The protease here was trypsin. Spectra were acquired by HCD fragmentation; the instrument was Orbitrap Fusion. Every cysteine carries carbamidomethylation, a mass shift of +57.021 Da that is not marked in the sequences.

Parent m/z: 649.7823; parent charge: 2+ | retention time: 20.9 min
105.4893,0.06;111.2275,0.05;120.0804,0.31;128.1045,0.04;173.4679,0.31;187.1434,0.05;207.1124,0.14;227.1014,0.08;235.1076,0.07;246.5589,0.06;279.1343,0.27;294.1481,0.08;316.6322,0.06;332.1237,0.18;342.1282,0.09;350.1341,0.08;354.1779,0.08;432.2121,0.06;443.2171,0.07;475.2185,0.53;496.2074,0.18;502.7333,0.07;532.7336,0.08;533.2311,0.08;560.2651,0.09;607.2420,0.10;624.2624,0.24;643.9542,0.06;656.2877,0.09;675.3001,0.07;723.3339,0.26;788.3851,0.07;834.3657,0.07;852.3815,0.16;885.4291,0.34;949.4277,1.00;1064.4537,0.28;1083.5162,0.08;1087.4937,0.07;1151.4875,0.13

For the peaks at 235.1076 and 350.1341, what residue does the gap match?
The difference is 115.0265, which corresponds to aspartate (D), residue mass 115.0269.

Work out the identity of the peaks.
{"y2 +M[Oxidation]K": 294.1481, "y4 +SD": 496.2074, "y5 +Q": 624.2624, "y6 +V": 723.3339, "y7 +E": 852.3815, "y8 +P": 949.4277, "y8^2+": 475.2185, "y9 +D": 1064.4537, "y9^2+": 532.7336, "y10 +S": 1151.4875, "b2 +FS": 235.1076, "b3 +D": 350.1341, "b6 +PEV": 675.3001, "y4-64": 432.2121, "y5-64": 560.2651, "y5-17": 607.2420, "y7-18": 834.3657, "y8-64": 885.4291, "y8-64^2+": 443.2171, "y10-64": 1087.4937, "b3-18": 332.1237, "a2": 207.1124, "int. PE": 227.1014, "int. DPE": 342.1282, "int. PEVQSD": 656.2877, "Imm-F": 120.0804, "y9^2+ isotope": 533.2311}

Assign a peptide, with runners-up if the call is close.
FSDPEVQSDM[Oxidation]K - 0.99

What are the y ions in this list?
y2, y4, y5, y6, y7, y8, y9 and y10.

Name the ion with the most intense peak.
The ion y8 gives the peak at m/z 949.4277; it corresponds to the last 8 residues (PEVQSDMK), charge 1+.

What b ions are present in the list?
b2, b3 and b6.